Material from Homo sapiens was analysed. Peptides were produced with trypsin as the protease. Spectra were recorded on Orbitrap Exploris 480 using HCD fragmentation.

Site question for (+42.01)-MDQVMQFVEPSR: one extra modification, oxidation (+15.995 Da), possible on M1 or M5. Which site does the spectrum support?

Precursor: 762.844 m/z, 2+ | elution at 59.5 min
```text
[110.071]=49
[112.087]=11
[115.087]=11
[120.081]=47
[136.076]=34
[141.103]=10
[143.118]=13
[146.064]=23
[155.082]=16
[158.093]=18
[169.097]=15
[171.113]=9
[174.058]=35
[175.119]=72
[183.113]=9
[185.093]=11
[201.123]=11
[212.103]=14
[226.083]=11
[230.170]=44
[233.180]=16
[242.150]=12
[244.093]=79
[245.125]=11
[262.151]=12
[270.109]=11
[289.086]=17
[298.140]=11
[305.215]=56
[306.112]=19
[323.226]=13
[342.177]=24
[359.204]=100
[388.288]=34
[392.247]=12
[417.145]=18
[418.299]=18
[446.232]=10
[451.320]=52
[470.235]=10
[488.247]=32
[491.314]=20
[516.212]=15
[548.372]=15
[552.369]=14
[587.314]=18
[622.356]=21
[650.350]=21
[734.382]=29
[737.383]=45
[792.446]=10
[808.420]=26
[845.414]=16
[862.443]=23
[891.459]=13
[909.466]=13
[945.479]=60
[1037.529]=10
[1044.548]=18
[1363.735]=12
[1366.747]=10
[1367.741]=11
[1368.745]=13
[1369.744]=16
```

The site turns out to be M5: (+42.01)-MDQVM(+15.99)QFVEPSR. The fragment evidence, b1+ at 174.058, b2+ at 289.086 and b3+ at 417.145, agrees with M5 but not with M1.

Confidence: 0.99
Matched peaks: 112.087 -> imm. R-NH3 | 120.081 -> imm. F | 146.064 -> a1+ | 158.093 -> y1-NH3+ | 174.058 -> b1+ | 175.119 -> y1+ | 245.125 -> y2-NH3+ | 262.151 -> y2+ | 289.086 -> b2+ | 342.177 -> y3-NH3+ | 359.204 -> y3+ | 417.145 -> b3+ | 470.235 -> y4-H2O+ | 488.247 -> y4+ | 516.212 -> b4+ | 587.314 -> y5+ | 734.382 -> y6+ | 845.414 -> y7-NH3+ | 862.443 -> y7+ | 945.479 -> y8-CH4SO+ | 1044.548 -> y9-CH4SO+